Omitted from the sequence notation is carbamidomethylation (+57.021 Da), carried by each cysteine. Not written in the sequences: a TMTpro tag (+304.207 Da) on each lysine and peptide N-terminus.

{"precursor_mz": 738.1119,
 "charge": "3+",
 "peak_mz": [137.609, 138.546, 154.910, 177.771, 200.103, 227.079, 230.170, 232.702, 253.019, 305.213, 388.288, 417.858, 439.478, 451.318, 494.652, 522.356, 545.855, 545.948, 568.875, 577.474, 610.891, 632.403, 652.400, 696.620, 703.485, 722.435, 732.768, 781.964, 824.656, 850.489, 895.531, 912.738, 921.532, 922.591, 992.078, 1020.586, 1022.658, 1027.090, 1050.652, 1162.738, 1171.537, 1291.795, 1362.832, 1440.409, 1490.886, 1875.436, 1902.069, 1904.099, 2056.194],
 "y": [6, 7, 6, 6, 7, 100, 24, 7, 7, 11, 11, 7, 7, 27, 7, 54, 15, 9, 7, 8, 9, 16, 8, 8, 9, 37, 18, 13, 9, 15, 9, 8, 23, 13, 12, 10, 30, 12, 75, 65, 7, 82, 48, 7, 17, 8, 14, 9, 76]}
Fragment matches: 305.21 tag ion, 451.32 y1, 522.36 y2, 722.44 y4, 850.49 y5, 921.53 y6, 922.59 b3, 1022.66 a4, 1050.65 b4, 1291.80 b6, 1362.83 b7, 1490.89 b8
Call: KNAQLQAQAEAK (prob. 0.99)
Modifications: only the fixed ones
Formula: C78[13C]21H169N21[15N]6O28
Monoisotopic mass: 2211.3157 Da
Observed mass: 2211.314 Da
Order not fixed by the main ion series: K1-A3, L5-Q6, A9-E10

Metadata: Protease for the digest: trypsin. What were the spectra measured on? Orbitrap Exploris 480. The software merged each recognised isotope cluster into one peak at charge 1.